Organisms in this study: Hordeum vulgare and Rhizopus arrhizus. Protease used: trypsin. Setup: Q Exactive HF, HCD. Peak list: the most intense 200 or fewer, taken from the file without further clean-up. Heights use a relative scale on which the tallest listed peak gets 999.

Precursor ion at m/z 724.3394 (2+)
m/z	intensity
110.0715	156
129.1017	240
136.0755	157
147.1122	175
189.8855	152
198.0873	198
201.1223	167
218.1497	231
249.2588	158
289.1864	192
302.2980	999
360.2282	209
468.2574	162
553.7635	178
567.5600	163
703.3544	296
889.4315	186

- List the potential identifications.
  QSLDDWDLDAAAK
Assignment confidence: near certain

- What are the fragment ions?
  - 129.1017: y1-18
- 147.1122: y1
- 198.0873: b2-18
- 201.1223: y2-17
- 218.1497: y2
- 289.1864: y3
- 360.2282: y4
- 703.3544: y7
- 889.4315: y8